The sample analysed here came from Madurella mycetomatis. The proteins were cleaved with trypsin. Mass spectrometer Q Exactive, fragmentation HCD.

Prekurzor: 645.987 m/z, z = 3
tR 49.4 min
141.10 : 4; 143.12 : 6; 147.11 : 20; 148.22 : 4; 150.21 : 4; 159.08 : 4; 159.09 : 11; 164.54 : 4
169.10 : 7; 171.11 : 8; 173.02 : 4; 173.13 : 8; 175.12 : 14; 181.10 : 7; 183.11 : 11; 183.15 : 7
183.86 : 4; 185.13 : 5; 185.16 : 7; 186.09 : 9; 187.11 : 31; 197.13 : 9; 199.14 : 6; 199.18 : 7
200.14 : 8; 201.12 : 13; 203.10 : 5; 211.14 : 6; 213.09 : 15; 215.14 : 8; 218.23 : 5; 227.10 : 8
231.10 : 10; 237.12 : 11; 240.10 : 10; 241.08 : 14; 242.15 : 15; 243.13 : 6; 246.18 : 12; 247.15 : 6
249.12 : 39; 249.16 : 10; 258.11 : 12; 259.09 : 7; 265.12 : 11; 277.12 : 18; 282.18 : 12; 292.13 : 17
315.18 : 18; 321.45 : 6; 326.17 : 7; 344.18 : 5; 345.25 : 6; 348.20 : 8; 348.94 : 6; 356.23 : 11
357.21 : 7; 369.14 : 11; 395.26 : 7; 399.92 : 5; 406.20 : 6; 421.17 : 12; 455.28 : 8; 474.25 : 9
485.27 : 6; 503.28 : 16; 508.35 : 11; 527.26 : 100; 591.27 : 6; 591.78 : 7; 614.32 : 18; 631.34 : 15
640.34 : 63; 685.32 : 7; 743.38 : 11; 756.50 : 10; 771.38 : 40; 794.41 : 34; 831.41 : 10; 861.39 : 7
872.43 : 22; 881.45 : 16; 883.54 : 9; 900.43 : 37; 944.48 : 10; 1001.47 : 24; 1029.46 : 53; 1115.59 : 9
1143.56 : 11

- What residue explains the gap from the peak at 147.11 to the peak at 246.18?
  A gap of 99.07 fits valine (V), residue mass 99.07.

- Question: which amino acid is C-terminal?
  It is lysine (K).

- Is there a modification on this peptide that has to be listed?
  The answer is no.

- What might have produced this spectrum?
  1. ASRPDIMEELYQEQVK - firm, 99%

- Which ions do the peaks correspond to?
  147.11 -> y1; 159.08 -> b2; 246.18 -> y2; 315.18 -> b3; 326.17 -> internal PDI; 356.23 -> y3-H2O; 357.21 -> y3-NH3; 421.17 -> internal YQE; 485.27 -> y4-H2O; 503.28 -> y4; 527.26 -> b5; 614.32 -> y5-NH3; 631.34 -> y5; 640.34 -> b6; 743.38 -> a7; 771.38 -> b7; 794.41 -> y6; 872.43 -> a8; 900.43 -> b8; 1001.47 -> a9; 1029.46 -> b9

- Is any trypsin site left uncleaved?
  It has none.

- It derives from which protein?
  Eburicol 14-alpha-demethylase (MMYC01_202883, A0A175W9Q1), residues 323 to 338.

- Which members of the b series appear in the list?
  b2, b3, b5, b6, b7, b8 and b9.